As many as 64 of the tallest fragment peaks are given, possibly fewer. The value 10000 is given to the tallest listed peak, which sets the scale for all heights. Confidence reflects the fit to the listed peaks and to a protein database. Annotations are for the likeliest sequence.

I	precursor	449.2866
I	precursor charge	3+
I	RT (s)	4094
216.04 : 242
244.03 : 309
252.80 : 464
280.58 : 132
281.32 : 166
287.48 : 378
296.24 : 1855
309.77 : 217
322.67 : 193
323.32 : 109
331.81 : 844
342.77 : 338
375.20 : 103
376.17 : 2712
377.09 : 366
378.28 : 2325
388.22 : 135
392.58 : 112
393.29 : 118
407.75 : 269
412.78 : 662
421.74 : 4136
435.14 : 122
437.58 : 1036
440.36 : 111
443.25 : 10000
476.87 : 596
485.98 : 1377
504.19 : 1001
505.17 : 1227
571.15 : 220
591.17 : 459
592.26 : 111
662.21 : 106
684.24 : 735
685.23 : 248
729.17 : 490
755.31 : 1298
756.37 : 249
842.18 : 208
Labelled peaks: 376.17 [y1 +K[+229.1629]], 504.19 [y2 +Q], 591.17 [y3 +S], 296.24 [y3++], 662.21 [y4 +A], 331.81 [y4++], 571.15 [b3 +[+229.1629]-EVL], 684.24 [b4 +L], 342.77 [b4++], 755.31 [b5 +A], 378.28 [b5++], 421.74 [b6++ +S], 412.78 [b6-H2O++], 443.25 [precursor-H2O+++], 377.09 [y1 13C], 592.26 [y3 13C], 685.23 [b4 13C], 756.37 [b5 13C]
Plausible peptides: {"[+229.1629]-EVLLASQK[+229.1629]": 0.99}
Precursor error: -0.2 ppm | Share of listed intensity explained: 77% | Bond coverage: 5 of 7 | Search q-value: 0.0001 | Species: Mus musculus

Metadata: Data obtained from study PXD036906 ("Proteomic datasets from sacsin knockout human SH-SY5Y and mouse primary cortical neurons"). The sample material stems from Mus musculus. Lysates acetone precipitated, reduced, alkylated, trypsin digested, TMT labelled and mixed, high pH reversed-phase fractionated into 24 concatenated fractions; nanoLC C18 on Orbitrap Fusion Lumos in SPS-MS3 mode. The sample was digested using trypsin. Fragmentation type: CID. Fragment tolerance: 0.5 m/z.